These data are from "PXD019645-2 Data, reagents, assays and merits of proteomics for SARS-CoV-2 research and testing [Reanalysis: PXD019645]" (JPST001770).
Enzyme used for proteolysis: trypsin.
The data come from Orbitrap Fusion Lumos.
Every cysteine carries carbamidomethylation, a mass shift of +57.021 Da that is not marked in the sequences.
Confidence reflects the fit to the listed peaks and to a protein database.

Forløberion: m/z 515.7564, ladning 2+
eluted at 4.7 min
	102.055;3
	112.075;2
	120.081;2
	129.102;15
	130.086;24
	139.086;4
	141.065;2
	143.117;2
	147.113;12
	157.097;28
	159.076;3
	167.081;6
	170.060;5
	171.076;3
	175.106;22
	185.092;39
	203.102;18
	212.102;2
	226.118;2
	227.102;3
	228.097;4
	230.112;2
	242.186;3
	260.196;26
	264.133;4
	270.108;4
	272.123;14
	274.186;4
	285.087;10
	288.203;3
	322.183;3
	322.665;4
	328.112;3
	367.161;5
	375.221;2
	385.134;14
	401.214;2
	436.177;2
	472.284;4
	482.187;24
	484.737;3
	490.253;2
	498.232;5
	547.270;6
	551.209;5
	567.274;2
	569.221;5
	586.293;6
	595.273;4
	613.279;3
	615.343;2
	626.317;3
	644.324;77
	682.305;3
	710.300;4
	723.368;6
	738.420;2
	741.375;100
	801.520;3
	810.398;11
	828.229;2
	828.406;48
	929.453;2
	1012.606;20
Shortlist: {"TTSPPGDDIK": 0.99}
Calculated monoisotopic mass: 1029.4979 Da
Neutral mass: 1029.498 Da
Fragment annotation:
129.102,y1-H2O
130.086,y1-NH3
147.113,y1
175.106,a2
185.092,b2-H2O
203.102,b2
242.186,y2-H2O
260.196,y2
270.108,int. PGD
272.123,b3-H2O
322.665,y6 2+
367.161,int. PPGD
375.221,y3
385.134,int. PGDD
482.187,int. PPGDD
490.253,y4
547.270,y5
595.273,int. PPGDDI
626.317,y6-H2O
644.324,y6
723.368,y7-H2O
741.375,y7
810.398,y8-H2O
828.406,y8
929.453,y9